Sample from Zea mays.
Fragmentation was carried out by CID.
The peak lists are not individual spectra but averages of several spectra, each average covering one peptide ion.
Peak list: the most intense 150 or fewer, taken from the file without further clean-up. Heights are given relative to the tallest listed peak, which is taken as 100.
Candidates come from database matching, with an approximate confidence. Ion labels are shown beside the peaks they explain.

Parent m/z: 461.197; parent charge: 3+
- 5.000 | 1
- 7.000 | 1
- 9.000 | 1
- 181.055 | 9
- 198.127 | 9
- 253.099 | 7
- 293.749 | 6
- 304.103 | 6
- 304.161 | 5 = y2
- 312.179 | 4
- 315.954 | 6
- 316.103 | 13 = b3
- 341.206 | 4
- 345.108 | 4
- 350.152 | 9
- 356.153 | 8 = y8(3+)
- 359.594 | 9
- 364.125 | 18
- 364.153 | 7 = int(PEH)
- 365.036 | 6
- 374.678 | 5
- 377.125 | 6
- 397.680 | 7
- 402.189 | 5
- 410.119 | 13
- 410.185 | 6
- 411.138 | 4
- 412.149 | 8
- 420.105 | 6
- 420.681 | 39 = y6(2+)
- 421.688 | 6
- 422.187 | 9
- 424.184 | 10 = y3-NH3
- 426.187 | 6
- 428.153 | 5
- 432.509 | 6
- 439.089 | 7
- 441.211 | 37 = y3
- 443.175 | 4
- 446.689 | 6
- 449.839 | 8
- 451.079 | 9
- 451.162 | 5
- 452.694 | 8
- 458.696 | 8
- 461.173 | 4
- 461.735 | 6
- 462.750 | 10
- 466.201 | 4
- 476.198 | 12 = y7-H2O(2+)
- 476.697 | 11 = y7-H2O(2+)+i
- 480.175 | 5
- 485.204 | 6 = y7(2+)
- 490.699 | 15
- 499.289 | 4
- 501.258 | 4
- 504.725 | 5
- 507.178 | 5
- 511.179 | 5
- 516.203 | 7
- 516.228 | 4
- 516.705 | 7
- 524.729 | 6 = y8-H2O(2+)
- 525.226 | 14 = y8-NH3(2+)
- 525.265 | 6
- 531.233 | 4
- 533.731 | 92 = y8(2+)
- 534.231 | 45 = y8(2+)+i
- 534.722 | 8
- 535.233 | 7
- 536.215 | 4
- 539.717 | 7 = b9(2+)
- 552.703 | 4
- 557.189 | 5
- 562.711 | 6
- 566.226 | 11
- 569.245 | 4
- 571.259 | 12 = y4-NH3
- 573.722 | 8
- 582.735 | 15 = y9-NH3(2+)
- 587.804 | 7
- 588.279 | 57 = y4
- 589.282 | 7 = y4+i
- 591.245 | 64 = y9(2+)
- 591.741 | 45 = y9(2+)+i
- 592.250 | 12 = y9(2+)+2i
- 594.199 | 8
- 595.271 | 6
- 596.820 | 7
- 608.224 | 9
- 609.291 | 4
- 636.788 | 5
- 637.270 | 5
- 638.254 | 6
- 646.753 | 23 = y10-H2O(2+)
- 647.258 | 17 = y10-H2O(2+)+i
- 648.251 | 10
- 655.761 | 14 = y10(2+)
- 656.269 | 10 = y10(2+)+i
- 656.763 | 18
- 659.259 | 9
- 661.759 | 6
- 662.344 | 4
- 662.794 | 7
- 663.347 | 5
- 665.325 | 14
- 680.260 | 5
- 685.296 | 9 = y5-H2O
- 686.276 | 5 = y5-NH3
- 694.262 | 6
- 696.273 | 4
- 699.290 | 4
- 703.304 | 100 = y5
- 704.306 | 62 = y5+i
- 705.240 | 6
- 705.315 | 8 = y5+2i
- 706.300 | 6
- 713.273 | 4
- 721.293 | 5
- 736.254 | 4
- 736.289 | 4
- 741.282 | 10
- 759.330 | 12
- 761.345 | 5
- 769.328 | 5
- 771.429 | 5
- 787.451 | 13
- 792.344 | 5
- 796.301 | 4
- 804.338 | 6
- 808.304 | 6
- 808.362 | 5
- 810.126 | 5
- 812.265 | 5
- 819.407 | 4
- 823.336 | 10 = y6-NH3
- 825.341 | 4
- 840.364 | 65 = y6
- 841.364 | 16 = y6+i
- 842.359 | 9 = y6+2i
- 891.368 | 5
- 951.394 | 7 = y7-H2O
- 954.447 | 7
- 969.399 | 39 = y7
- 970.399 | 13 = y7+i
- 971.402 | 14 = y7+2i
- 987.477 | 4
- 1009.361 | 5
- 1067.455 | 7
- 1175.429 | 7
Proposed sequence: AEDPEHDFHER [almost certain, 99%]
PTMs: none
Calculated monoisotopic mass: 1380.5695 Da
Residues the ladder does not order: E10-R11